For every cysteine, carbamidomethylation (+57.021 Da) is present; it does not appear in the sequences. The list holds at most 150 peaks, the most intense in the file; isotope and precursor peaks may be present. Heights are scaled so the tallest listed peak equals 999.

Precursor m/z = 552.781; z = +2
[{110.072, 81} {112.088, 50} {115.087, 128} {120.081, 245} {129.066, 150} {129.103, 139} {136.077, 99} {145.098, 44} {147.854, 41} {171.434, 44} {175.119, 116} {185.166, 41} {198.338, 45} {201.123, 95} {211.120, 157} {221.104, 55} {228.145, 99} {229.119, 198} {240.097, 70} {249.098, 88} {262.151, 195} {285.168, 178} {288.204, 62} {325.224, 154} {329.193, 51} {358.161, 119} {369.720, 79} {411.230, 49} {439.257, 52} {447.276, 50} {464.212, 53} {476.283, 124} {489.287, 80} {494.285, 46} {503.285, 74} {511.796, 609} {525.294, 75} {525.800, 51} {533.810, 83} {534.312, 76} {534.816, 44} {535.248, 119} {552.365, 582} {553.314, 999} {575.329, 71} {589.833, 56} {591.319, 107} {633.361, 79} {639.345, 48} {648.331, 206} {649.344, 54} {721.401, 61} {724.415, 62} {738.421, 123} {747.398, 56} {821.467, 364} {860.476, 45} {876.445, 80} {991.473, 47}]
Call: LDEVLASDSR
Confidence in the match: near certain
Other possibilities: n/a
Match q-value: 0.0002 | Protein match: Alpha-N-acetylglucosaminidase (NAGLU, P54802) | Species: Homo sapiens | Stretches of unproven order: S7-D8
Interpreted peaks: 112.088 -> R-17 immonium; 175.119 -> y1; 201.123 -> a2; 229.119 -> b2; 262.151 -> y2; 358.161 -> b3; 464.212 -> y4; 535.248 -> y5; 648.331 -> y6; 747.398 -> y7; 876.445 -> y8; 991.473 -> y9

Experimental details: Species sampled: Homo sapiens. Sample conditions: material: urine; method: Orbitrap Exploris 480, FAIMS 3 compensation voltages, 180 min gradient. Proteins were cut into peptides with trypsin. Fragmentation = HCD.